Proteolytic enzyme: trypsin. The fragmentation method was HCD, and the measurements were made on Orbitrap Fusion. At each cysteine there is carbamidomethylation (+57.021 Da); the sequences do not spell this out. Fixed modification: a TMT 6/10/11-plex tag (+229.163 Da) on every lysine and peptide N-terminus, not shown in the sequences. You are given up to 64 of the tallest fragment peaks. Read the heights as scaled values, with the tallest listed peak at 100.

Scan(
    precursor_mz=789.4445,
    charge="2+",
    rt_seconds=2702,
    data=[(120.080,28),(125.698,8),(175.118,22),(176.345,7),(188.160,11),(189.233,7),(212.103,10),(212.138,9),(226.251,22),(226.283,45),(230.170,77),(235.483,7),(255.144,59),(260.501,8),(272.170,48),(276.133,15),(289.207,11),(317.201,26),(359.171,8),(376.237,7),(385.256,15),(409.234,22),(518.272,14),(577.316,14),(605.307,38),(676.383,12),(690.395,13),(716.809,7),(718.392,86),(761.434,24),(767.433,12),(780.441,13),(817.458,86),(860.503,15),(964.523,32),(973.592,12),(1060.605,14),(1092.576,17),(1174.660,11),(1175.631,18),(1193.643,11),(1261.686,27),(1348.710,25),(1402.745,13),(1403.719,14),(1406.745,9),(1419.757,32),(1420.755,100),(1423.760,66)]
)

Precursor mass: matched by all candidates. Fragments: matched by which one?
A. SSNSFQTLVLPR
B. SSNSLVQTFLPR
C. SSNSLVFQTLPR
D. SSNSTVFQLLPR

C. A count of matched b and y ions gives 11 for A, 15 for B, 17 for C and 11 for D.

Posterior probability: 99%
Matched peaks: 817.46 b6, 718.39 b5, 230.17 cleaved tag, 255.14 y2-NH3, 272.17 y2, 605.31 b4, 964.52 b7, 120.08 imm(F), 1261.69 y11, 317.20 b1, 761.43 y6, 175.12 y1, 1175.63 b9-H2O, 1092.58 b8, 276.13 internal-FQ, 385.26 y3, 860.50 y7, 518.27 b3, 577.32 a4, 1060.61 y9, 690.40 a5, 780.44 parent-H2O(2+), 973.59 y8, 1193.64 b9, 289.21 a1, 1174.66 y10, 376.24 a2